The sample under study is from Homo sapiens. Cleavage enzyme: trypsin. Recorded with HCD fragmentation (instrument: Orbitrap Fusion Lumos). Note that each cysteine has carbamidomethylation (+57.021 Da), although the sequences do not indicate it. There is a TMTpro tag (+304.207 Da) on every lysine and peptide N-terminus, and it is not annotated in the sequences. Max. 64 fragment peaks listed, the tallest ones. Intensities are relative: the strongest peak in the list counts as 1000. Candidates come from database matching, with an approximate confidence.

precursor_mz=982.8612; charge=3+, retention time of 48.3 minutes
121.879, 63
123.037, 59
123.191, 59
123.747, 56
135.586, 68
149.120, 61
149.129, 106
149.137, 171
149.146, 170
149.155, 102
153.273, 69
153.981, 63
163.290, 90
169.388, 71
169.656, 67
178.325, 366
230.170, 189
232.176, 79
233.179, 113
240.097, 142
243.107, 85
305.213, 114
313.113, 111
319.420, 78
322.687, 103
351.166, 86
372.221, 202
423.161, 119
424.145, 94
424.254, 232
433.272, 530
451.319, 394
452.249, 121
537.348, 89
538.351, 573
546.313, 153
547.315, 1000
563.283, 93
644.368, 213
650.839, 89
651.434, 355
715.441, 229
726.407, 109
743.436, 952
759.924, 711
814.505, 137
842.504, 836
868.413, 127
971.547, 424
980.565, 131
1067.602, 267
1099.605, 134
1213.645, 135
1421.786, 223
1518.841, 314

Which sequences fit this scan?
QNPVVEQNSQPPSGLSSNQLSK, 99%

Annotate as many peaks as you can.
451.32 → y1
538.35 → y2
651.43 → y3
980.57 → y6
1067.60 → y7
1421.79 → y11
1518.84 → y12
759.92 → y12++
433.27 → b1
547.32 → b2
644.37 → b3
743.44 → b4
842.50 → b5
971.55 → b6
1099.61 → b7
1213.65 → b8
726.41 → b4-NH3
715.44 → a4
814.51 → a5
243.11 → int QN
452.25 → int PPSGL
305.21 → tag ion

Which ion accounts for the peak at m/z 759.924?
Ion y12++ is the peak at m/z 759.924: the last 12 residues (PPSGLSSNQLSK), charge 2+.

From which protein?
Transcription intermediary factor 1-alpha (TRIM24, O15164), residues 437 to 458.

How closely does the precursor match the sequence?
The theoretical m/z is 982.8641, which gives an error of -2.9 ppm.

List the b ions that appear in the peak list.
b1, b2, b3, b4, b5, b6, b7 and b8.